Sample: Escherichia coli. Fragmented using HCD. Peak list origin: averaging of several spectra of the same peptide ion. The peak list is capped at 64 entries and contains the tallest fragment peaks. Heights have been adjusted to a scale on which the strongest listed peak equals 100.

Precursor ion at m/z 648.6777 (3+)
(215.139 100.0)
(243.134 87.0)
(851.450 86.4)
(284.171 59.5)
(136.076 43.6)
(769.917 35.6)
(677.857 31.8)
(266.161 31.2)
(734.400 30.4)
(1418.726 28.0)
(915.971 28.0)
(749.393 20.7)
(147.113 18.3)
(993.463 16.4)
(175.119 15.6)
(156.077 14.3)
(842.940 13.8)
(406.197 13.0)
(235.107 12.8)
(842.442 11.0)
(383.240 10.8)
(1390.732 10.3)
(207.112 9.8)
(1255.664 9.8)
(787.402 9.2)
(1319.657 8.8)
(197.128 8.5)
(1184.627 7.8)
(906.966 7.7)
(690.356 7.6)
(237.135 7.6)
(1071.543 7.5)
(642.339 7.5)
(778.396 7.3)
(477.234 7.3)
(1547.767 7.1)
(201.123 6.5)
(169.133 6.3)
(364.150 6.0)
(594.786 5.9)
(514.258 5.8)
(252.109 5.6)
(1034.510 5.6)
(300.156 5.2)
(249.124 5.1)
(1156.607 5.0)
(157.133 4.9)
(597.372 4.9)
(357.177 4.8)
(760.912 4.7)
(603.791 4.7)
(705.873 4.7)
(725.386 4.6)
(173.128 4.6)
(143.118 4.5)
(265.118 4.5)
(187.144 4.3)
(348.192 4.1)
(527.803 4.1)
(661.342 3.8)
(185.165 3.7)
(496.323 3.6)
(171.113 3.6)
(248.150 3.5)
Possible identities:
1. IEYAIANDRDSVTLVHK (prob. 99%)
Molecular formula: C85H138N24O28
Intensity explained: 72%
Cleavages seen: 12 of 16
Source protein: Isocitrate dehydrogenase [NADP] (icd, P08200)
Species: Escherichia coli
Residues the ladder does not order: N7-D8, R9-V12
Marked peaks:
(215.139 100.0) [a2]
(243.134 87.0) [b2]
(851.450 86.4) [y15(2+)]
(284.171 59.5) [y2]
(136.076 43.6) [imm Y]
(769.917 35.6) [y14(2+)]
(677.857 31.8) [y12(2+)]
(266.161 31.2) [y2-18]
(734.400 30.4) [y13(2+)]
(1418.726 28.0) [unassigned]
(915.971 28.0) [y16(2+)]
(749.393 20.7) [unassigned]
(147.113 18.3) [y1]
(993.463 16.4) [unassigned]
(175.119 15.6) [unassigned]
(156.077 14.3) [unassigned]
(842.940 13.8) [y15-17(2+)]
(406.197 13.0) [b3]
(235.107 12.8) [YA internal]
(842.442 11.0) [y15-18(2+)]
(383.240 10.8) [y3]
(1390.732 10.3) [unassigned]
(207.112 9.8) [YA-28 internal]
(1255.664 9.8) [unassigned]
(787.402 9.2) [unassigned]
(1319.657 8.8) [unassigned]
(197.128 8.5) [unassigned]
(1184.627 7.8) [unassigned]
(906.966 7.7) [y16-18(2+)]
(690.356 7.6) [unassigned]
(237.135 7.6) [VH internal]
(1071.543 7.5) [unassigned]
(642.339 7.5) [y11(2+)]
(778.396 7.3) [unassigned]
(477.234 7.3) [b4]
(1547.767 7.1) [unassigned]
(201.123 6.5) [VT internal]
(169.133 6.3) [unassigned]
(364.150 6.0) [EYA internal]
(594.786 5.9) [unassigned]
(514.258 5.8) [unassigned]
(252.109 5.6) [unassigned]
(1034.510 5.6) [unassigned]
(300.156 5.2) [unassigned]
(249.124 5.1) [unassigned]
(1156.607 5.0) [unassigned]
(157.133 4.9) [unassigned]
(597.372 4.9) [y5]
(357.177 4.8) [unassigned]
(760.912 4.7) [y14-18(2+)]
(603.791 4.7) [unassigned]
(705.873 4.7) [unassigned]
(725.386 4.6) [unassigned]
(173.128 4.6) [VT-28 internal]
(143.118 4.5) [unassigned]
(265.118 4.5) [unassigned]
(187.144 4.3) [unassigned]
(348.192 4.1) [YAI internal]
(527.803 4.1) [y9(2+)]
(661.342 3.8) [unassigned]
(185.165 3.7) [unassigned]
(496.323 3.6) [y4]
(171.113 3.6) [unassigned]
(248.150 3.5) [unassigned]